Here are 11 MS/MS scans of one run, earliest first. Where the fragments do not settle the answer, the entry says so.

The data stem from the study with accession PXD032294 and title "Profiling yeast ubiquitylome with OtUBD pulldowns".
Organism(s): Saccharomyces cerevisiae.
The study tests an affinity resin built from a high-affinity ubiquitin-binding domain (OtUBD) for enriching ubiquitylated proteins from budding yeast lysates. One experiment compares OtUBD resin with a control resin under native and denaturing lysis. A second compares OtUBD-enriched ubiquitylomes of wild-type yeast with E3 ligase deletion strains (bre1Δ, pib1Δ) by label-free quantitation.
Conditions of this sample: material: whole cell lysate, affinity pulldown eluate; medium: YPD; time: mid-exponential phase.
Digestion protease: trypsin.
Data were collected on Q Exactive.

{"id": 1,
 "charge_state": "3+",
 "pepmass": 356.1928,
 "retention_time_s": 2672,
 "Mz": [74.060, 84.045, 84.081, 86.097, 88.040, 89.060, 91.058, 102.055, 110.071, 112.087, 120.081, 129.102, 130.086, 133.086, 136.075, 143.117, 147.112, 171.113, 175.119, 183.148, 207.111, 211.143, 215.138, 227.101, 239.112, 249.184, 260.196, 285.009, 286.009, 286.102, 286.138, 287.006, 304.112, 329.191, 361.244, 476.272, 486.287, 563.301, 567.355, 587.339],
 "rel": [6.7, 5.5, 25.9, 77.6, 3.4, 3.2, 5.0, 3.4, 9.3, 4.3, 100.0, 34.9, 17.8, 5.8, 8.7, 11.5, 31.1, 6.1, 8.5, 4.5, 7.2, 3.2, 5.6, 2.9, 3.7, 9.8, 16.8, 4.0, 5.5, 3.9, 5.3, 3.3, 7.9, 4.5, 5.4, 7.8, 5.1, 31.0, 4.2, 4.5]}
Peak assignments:
m/z 74.060: y1++
m/z 84.045: immonium E-H2O
m/z 84.081: immonium K-NH3
m/z 86.097: immonium L/I
m/z 102.055: immonium E
m/z 129.102: y1-H2O
m/z 130.086: y1-NH3
m/z 147.112: y1
m/z 260.196: y2
Likeliest peptide: SSMKMELLK [0.90]
Precursor mass error: +0.3 ppm

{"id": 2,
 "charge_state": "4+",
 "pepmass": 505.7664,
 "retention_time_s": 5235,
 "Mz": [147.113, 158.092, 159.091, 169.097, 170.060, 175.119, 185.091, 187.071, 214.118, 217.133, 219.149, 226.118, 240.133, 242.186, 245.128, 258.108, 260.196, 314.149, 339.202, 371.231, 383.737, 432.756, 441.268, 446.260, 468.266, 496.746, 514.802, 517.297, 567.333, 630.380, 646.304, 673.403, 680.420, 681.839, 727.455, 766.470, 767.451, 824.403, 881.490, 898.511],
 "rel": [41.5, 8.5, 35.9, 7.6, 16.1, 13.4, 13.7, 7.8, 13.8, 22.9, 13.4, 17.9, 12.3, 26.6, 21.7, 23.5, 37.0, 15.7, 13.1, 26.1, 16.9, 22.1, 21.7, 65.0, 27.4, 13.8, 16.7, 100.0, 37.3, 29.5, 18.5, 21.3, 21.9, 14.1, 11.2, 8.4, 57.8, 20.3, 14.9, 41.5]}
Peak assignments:
m/z 147.113: y1
m/z 242.186: b2
m/z 258.108: internal AGE
m/z 260.196: y2
m/z 371.231: b3
m/z 446.260: y4
m/z 517.297: y5
m/z 630.380: y6
m/z 646.304: b11++
Likeliest peptide: IKEISYM(+15.99)HSEGVLAGELK [0.90]
Precursor mass error: +0.9 ppm

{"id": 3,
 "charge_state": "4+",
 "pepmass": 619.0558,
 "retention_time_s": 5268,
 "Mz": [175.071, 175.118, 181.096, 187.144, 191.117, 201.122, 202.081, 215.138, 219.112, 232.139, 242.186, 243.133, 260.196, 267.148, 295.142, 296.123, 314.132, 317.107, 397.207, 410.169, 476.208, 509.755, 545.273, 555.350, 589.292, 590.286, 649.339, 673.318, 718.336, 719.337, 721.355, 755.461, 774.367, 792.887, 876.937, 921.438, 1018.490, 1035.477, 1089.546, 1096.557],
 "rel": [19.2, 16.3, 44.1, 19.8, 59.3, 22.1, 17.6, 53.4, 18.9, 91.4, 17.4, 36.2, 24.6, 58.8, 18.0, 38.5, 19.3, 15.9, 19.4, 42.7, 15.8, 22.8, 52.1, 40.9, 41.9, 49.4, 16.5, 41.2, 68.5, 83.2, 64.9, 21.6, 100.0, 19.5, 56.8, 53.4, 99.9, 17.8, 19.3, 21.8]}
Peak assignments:
m/z 267.148: a2
m/z 295.142: b2
m/z 410.169: b3
m/z 721.355: b6
m/z 792.887: y14++
m/z 876.937: y16++
m/z 1096.557: y9
Likeliest peptide: FFDPTLPASNSSIANENHQQKK [0.60]

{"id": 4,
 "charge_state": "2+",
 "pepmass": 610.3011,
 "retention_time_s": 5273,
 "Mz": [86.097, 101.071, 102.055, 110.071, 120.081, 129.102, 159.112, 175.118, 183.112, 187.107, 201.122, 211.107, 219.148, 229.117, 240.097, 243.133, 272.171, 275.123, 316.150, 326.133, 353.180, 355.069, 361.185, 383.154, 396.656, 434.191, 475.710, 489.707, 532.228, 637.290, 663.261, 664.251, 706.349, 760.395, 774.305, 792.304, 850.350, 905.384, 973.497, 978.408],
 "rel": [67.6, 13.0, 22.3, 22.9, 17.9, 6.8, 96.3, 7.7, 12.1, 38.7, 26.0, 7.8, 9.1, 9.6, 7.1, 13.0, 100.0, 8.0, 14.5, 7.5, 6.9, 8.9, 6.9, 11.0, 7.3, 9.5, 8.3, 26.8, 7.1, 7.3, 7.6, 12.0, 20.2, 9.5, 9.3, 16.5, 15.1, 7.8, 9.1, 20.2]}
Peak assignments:
m/z 86.097: immonium L/I
m/z 102.055: a1
m/z 120.081: immonium F
m/z 175.118: y1
m/z 201.122: a2
m/z 211.107: b2-H2O
m/z 229.117: b2
m/z 272.171: y2
m/z 316.150: a3
m/z 326.133: b3-H2O
m/z 383.154: b4-H2O
m/z 706.349: y6
Likeliest peptide: EVDGIFTADPR [0.90]
Precursor mass error: -0.3 ppm

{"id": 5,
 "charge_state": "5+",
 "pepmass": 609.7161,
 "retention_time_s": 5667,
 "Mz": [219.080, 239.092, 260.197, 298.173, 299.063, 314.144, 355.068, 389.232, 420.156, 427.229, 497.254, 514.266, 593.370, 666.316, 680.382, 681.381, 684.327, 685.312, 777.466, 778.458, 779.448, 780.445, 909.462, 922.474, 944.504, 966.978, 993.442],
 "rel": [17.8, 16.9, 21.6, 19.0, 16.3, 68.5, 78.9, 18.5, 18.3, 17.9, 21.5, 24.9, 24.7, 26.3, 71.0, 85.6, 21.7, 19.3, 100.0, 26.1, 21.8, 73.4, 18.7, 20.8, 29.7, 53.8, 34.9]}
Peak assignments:
m/z 260.197: y2
m/z 298.173: internal SPL
m/z 314.144: b3
m/z 389.232: y7++
m/z 427.229: b4
m/z 514.266: b5
m/z 593.370: y5
m/z 684.327: b7-H2O
m/z 685.312: b7-NH3
m/z 777.466: y7
m/z 909.462: y16++
m/z 966.978: y17++
Likeliest peptide: NAQLSTSPLSLDNTSVHDHIHPSPVHLK [0.90]
Precursor mass error: -1.1 ppm

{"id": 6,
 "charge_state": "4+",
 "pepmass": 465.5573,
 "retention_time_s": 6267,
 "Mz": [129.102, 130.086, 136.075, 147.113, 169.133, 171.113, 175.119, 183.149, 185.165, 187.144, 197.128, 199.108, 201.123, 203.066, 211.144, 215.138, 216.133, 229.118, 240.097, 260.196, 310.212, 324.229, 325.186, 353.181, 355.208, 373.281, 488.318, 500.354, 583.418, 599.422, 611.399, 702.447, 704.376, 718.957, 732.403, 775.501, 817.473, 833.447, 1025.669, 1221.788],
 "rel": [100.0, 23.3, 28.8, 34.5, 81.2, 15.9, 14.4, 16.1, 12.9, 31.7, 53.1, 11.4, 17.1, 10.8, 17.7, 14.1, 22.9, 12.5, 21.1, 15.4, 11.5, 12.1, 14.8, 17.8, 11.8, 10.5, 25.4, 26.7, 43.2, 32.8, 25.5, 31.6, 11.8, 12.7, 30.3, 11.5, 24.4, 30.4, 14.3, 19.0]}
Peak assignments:
m/z 129.102: y1-H2O
m/z 130.086: y1-NH3
m/z 147.113: y1
m/z 183.149: a2
m/z 187.144: y3++
m/z 211.144: b2
m/z 260.196: y2
m/z 310.212: b3
m/z 324.229: internal PLL
m/z 373.281: y3
m/z 583.418: y5
m/z 611.399: y11++
m/z 718.957: y13++
m/z 775.501: y14++
m/z 1025.669: y9
m/z 1221.788: y11
Likeliest peptide: IPVISKPVSVQKPLLLK [0.99]
Precursor mass error: -1.0 ppm

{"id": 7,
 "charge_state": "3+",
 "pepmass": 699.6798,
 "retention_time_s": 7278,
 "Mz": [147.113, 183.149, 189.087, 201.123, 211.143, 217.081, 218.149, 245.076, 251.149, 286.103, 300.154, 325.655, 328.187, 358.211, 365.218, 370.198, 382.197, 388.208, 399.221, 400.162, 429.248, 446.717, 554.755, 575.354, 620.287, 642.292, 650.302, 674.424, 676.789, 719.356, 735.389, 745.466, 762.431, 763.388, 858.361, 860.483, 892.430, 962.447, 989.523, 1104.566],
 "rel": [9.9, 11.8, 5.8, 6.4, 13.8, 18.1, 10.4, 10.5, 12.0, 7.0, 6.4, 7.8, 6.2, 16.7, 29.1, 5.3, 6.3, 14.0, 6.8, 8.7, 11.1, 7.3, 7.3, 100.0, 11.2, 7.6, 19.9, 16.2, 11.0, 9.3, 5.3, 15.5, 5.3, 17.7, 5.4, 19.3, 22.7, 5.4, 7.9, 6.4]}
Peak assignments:
m/z 147.113: y1
m/z 183.149: internal PI-CO
m/z 189.087: internal TD-CO
m/z 201.123: y2-NH3
m/z 211.143: internal PI
m/z 217.081: internal TD
m/z 218.149: y2
m/z 245.076: internal DE
m/z 251.149: b2
m/z 325.655: b5++
m/z 358.211: internal PIF
m/z 365.218: y3
m/z 370.198: b3-H2O
m/z 382.197: b6++
m/z 388.208: b3
m/z 400.162: internal HFD
m/z 429.248: internal PIFA
m/z 446.717: b7++
m/z 554.755: b9++
m/z 575.354: y5
m/z 650.302: b5
m/z 674.424: y6
m/z 676.789: b11++
m/z 735.389: a6
m/z 745.466: y7
m/z 763.388: b6
m/z 860.483: y8
m/z 892.430: b7
m/z 989.523: y9
m/z 1104.566: y10
Likeliest peptide: LHHFDLETDEDAVPIFAK [0.99]
Precursor mass error: -1.9 ppm

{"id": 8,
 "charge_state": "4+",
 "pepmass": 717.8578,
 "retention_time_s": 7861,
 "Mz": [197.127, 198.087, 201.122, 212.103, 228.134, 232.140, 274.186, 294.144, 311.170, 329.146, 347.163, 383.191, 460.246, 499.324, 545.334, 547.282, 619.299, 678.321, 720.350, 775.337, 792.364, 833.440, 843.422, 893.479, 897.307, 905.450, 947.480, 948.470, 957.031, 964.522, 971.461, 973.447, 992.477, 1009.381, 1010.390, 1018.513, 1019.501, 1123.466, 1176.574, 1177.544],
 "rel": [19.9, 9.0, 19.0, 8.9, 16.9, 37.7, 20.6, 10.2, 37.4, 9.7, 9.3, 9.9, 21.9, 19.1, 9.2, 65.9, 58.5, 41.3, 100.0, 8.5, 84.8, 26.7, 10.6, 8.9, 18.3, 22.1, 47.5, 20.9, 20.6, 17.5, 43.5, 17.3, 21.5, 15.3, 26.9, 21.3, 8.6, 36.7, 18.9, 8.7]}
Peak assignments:
m/z 201.122: b2
m/z 232.140: y2
m/z 347.163: y3
m/z 547.282: y5
m/z 678.321: y6
m/z 775.337: y7-NH3
m/z 792.364: y7
m/z 905.450: y8
m/z 992.477: y9
Likeliest peptide: LSTSAPSENVNSHTPILQSLNMSLDGR [0.90]
Precursor mass error: -2.2 ppm
Probable second peptide in the scan: YMHSPLLEYANLTSEEVR, 3+, precursor 718.02. Ions: y2 274.186, y5 619.299, y6 720.350, y8 947.480, b8 971.461, y9 1018.513

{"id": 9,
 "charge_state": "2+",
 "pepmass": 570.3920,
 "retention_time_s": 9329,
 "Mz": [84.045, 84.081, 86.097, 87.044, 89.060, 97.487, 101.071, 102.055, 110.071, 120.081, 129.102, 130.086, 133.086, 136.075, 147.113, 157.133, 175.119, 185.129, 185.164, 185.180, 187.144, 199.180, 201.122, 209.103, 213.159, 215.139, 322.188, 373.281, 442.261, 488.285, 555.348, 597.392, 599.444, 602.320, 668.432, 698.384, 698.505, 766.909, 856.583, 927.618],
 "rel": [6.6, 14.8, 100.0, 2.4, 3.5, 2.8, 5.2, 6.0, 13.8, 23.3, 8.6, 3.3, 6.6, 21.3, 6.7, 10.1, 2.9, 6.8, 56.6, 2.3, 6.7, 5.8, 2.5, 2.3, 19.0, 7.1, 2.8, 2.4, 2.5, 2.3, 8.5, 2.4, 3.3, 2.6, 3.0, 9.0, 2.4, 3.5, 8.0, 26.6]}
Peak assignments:
m/z 84.081: immonium K-NH3
m/z 86.097: immonium L/I
m/z 129.102: y1-H2O
m/z 130.086: y1-NH3
m/z 147.113: y1
m/z 157.133: internal IA-CO
m/z 185.129: internal IA
m/z 185.164: a2
m/z 213.159: b2
m/z 373.281: y3
m/z 442.261: b5
m/z 599.444: y5
m/z 698.505: y6
m/z 856.583: y8
m/z 927.618: y9
Likeliest peptide: VIASAVLLLIK [0.99]
Precursor mass error: +0.5 ppm

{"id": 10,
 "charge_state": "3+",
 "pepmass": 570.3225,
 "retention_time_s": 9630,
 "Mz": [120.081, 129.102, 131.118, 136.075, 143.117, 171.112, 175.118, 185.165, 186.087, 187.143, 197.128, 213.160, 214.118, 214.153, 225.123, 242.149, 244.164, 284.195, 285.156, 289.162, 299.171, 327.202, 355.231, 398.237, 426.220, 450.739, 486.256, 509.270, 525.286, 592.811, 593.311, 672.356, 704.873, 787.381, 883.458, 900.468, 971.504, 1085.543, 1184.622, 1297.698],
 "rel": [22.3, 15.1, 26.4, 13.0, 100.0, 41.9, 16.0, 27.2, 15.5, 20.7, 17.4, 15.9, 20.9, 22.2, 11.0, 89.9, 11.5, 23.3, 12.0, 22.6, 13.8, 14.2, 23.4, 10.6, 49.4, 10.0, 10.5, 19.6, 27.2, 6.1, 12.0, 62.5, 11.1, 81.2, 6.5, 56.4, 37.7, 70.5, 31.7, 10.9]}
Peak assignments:
m/z 120.081: immonium F
m/z 143.117: a2
m/z 171.112: b2
m/z 175.118: y1
m/z 185.165: internal LV-CO
m/z 186.087: internal NA
m/z 213.160: internal LV
m/z 214.118: internal VN
m/z 214.153: internal LQ-CO
m/z 242.149: internal LQ
m/z 284.195: b3
m/z 285.156: internal VNA
m/z 289.162: y2
m/z 299.171: internal NAL
m/z 327.202: internal LVN
m/z 355.231: internal ILQ
m/z 398.237: internal LVNA
m/z 426.220: y3
m/z 450.739: y7++
m/z 486.256: y8++
m/z 525.286: y4
m/z 592.811: y10++
m/z 672.356: y5
m/z 704.873: y12-NH3++
m/z 787.381: y6
m/z 900.468: y7
m/z 971.504: y8
m/z 1085.543: y9
m/z 1184.622: y10
m/z 1297.698: y11
Likeliest peptide: GILQLVNALDFVHNR [0.99]
Precursor mass error: +2.1 ppm

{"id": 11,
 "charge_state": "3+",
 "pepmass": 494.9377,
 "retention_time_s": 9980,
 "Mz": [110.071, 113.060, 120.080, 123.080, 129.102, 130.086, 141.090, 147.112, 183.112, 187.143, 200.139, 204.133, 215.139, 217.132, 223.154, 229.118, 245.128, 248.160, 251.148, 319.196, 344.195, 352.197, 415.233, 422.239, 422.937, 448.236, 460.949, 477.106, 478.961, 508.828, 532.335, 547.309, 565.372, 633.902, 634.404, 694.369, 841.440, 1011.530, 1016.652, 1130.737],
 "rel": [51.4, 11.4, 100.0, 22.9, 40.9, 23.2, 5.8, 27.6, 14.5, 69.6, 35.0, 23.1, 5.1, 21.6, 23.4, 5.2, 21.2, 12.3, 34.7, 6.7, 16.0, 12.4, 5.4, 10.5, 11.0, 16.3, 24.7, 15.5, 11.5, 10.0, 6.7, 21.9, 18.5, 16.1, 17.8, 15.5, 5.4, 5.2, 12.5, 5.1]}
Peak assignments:
m/z 120.080: immonium F
m/z 129.102: y1-H2O
m/z 130.086: y1-NH3
m/z 147.112: y1
m/z 200.139: a2
m/z 248.160: y2
m/z 319.196: y3
m/z 344.195: internal PFV
m/z 415.233: internal PFVA
m/z 448.236: y4
m/z 547.309: y5
m/z 694.369: y6
m/z 841.440: y7
Likeliest peptide: NLPFVAFFVEATK [0.99]
Precursor mass error: -0.4 ppm